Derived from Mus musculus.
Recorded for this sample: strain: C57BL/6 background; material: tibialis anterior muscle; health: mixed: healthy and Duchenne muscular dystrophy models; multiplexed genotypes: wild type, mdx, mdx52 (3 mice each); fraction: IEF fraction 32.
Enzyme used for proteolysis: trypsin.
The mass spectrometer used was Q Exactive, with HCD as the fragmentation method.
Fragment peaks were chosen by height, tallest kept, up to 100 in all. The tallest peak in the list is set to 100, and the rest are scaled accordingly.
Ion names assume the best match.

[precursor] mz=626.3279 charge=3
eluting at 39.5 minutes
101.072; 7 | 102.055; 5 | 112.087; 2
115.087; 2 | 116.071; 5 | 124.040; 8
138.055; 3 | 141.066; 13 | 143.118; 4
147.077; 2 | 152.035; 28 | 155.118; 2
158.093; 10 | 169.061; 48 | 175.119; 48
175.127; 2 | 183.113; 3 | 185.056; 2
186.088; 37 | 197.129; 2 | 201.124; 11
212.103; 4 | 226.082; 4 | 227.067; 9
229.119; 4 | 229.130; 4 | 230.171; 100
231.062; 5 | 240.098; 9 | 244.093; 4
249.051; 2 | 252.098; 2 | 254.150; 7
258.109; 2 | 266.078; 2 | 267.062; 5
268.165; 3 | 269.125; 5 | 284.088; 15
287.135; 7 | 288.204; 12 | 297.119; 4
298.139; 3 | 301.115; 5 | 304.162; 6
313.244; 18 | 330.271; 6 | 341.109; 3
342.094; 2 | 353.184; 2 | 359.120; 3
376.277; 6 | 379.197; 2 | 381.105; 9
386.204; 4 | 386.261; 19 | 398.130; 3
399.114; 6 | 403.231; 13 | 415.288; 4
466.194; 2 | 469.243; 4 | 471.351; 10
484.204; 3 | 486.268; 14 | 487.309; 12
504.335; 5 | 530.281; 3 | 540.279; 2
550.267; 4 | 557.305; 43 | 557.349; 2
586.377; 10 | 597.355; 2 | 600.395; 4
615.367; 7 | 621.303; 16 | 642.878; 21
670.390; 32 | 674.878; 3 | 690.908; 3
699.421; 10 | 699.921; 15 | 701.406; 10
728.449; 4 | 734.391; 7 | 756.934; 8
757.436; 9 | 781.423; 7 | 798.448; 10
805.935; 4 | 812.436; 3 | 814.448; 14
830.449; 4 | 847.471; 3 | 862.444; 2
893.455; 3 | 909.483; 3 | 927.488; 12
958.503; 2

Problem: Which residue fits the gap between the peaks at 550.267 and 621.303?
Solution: They sit 71.036 apart, and that matches alanine (A) (residue mass 71.037).

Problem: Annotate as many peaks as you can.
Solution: 230.171 = tag ion | 169.061 = b2-17 | 175.119 = y1 | 557.305 = y5-64 | 186.088 = b2 | 670.390 = y6-64 | 642.878 = y9-64^2+ | 621.303 = y5 | 284.088 = b3-17 | 486.268 = y4-64 | 403.231 = y3 | 927.488 = y8-64 | 701.406 = DDLK[TMT6plex] internal | 158.093 = a2 | 586.377 = DLK[TMT6plex] internal | 798.448 = y7-64 | 734.391 = y6 | 615.367 = K[TMT6plex]EQ internal | 101.072 = Imm-Q | 287.135 = y2-17 | 399.114 = b4-17 | 304.162 = y2 | 301.115 = b3 | 102.055 = Imm-E | 386.204 = y3-17 | 550.267 = y4 | 600.395 = LK[TMT6plex]E internal | 728.449 = LK[TMT6plex]EQ internal | 359.120 = QDD internal | 674.878 = y9^2+ | 398.130 = b4-18 | 597.355 = K[TMT6plex]EQ-18 internal | 862.444 = y7 | 112.087 = Imm-R-17

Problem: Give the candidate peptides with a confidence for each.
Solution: GQDDLK[TMT6plex]EQLAM[Oxidation]VER, 99%

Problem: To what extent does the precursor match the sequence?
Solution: From the calculated m/z, 626.3260, an error of +3.0 ppm follows.

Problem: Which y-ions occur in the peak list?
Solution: y1, y2, y3, y4, y5, y6, y7 and y9.

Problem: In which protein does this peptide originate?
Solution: Myosin-4 (Myh4, Q5SX39), residues 1667 to 1680.